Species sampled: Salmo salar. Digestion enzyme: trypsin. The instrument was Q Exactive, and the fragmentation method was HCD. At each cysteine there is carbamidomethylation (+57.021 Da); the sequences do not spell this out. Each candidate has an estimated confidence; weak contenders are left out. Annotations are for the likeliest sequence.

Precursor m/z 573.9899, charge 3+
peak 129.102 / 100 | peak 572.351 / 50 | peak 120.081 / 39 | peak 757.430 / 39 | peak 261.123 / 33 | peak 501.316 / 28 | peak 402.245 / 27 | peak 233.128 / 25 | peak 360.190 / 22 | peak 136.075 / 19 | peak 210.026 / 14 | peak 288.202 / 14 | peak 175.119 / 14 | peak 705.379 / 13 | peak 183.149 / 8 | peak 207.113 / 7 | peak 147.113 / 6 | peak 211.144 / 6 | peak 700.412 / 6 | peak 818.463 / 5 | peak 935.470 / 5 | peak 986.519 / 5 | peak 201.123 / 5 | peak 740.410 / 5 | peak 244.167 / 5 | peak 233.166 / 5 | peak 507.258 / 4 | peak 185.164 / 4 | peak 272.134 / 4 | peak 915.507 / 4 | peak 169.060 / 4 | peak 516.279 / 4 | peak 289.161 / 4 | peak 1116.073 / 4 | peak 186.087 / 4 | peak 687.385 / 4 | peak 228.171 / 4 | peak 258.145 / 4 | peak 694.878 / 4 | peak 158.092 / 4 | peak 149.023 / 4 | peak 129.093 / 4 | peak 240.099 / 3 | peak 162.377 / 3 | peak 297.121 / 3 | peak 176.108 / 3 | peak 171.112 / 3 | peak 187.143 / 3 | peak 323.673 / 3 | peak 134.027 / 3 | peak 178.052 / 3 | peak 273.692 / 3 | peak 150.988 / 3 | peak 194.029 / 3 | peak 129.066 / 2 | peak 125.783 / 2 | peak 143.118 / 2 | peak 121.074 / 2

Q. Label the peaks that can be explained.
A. 175.119 = y(1), 289.161 = y(2), 402.245 = y(3), 501.316 = y(4), 572.351 = y(5), 700.412 = y(6), 757.430 = y(7), 228.171 = b(2), 158.092 = y(1)-NH3, 272.134 = y(2)-NH3, 740.410 = y(7)-NH3, 211.144 = b(2)-NH3, 143.118 = int AV-CO, 171.112 = int AV, 186.087 = int QG, 233.128 = int PY-CO, 261.123 = int PY, 360.190 = int PYV, 507.258 = int PYVF, 120.081 = immonium F, 136.075 = immonium Y

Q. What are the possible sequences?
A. VKPYVFTQGQAVLNR (confidence 0.99)

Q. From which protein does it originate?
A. Aminopeptidase B (AMPB, B5X4T6), residues 141 to 155.

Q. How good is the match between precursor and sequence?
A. The calculated m/z comes out at 573.9895, for an error of +0.6 ppm.

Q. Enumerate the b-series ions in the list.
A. b2.

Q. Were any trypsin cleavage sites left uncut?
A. It has none.